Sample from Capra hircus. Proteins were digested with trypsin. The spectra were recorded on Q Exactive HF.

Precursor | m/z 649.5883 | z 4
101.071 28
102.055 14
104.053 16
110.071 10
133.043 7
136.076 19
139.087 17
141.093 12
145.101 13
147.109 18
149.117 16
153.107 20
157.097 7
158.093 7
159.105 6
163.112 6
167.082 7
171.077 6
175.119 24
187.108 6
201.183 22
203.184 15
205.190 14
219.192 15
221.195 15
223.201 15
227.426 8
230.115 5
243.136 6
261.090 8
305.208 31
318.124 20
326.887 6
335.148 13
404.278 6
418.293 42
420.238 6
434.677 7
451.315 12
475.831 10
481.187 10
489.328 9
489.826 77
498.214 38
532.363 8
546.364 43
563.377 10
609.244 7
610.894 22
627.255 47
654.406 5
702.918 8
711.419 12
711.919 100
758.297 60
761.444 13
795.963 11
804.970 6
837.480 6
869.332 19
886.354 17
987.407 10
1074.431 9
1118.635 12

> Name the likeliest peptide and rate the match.
1. (itraq8)-IQK(itraq8)LESDVSTQMEYC(cam)R (99%)

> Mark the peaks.
101.071 [immonium Q], 102.055 [immonium E], 104.053 [immonium M], 133.043 [immonium C(cam)], 136.076 [immonium Y], 158.093 [y_1-NH3], 175.119 [y_1], 187.108 [internal VS], 230.115 [internal TQ], 261.090 [internal ME], 318.124 [y_2-NH3], 335.148 [y_2], 418.293 [b_1], 434.677 [y_6-H2O++], 481.187 [y_3-NH3], 489.826 [b_3++], 498.214 [y_3], 546.364 [b_2], 609.244 [y_4-H2O], 610.894 [b_5++], 627.255 [y_4], 654.406 [b_6++], 702.918 [b_7-H2O++], 711.919 [b_7++], 758.297 [y_5], 761.444 [b_8++], 795.963 [b_9-H2O++], 804.970 [b_9++], 869.332 [y_6-NH3], 886.354 [y_6], 987.407 [y_7], 1074.431 [y_8]